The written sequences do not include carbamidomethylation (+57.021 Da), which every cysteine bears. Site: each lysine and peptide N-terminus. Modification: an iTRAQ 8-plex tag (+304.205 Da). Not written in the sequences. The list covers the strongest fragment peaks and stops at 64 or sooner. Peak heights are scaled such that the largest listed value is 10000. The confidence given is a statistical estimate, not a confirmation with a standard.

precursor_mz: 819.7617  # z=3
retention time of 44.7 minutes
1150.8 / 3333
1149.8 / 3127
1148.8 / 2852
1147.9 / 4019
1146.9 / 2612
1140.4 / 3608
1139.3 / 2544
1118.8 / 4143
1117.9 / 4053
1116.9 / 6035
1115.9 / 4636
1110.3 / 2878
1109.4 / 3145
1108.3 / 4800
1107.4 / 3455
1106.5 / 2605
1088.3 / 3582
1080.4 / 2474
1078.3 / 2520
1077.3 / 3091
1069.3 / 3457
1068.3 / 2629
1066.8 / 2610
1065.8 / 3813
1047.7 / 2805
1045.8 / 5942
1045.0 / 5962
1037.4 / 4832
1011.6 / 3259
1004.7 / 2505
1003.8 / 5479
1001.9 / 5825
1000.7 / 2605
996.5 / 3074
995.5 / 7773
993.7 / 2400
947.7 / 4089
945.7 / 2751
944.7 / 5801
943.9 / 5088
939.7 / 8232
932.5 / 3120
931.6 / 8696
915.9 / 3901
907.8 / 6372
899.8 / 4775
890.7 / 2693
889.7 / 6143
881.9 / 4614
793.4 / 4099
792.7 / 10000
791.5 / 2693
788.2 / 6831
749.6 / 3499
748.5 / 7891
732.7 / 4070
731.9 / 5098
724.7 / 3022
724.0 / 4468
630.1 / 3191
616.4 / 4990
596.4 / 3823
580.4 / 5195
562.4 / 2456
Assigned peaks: -
Top hit: unknown
Precursor neutral mass: 2456.263 Da

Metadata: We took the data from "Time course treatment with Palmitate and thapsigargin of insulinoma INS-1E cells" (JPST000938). Taxon: Rattus rattus. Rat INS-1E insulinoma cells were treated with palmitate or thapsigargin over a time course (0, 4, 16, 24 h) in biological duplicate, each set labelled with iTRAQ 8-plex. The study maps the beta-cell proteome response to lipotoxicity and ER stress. Recorded for this sample: material: INS-1E insulinoma cells; strain: INS-1E. The proteins were cleaved with trypsin. Acquisition: CID on LTQ Orbitrap Velos. Fragment tolerance: 0.5 m/z.